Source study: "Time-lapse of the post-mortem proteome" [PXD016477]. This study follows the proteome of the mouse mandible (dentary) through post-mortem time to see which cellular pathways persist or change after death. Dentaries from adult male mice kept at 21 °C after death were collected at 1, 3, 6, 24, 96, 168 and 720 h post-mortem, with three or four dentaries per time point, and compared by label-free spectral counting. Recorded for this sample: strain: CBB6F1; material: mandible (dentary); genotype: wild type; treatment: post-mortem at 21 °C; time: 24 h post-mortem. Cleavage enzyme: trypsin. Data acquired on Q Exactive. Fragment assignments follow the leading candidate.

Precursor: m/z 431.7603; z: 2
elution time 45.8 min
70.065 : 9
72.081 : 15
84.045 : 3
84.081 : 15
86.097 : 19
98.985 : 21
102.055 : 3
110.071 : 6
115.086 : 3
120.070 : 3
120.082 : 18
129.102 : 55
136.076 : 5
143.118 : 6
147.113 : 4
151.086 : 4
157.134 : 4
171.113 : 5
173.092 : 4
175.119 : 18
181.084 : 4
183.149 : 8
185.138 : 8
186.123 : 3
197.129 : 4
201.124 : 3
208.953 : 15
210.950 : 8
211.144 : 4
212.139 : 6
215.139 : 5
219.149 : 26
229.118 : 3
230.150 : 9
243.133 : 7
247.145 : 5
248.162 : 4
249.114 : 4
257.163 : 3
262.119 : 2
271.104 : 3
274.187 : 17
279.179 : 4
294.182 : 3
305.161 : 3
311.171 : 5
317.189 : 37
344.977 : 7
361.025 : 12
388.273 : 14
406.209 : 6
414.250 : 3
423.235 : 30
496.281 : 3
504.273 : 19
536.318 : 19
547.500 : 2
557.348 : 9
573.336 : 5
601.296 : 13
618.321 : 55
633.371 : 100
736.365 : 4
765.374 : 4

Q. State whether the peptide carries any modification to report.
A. None.

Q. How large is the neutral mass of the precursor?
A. The calculation (m/z − 1.00728) × 2 returns 861.506 Da.

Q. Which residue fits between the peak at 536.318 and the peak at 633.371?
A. The spacing of 97.053 matches proline (P), whose residue mass is 97.053.

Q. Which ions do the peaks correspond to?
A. 70.065 imm P, 84.081 imm K-NH3, 86.097 imm L/I, 120.082 imm F, 175.119 y_1, 212.139 b_2-H2O, 230.150 b_2, 305.161 y_2-NH3, 317.189 y_5^2+, 406.209 y_3-NH3, 423.235 y_3, 536.318 y_4, 633.371 y_5

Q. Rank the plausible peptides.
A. KTPITFR (0.95)

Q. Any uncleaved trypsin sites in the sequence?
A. No cut occurred after K1, so the count is 1.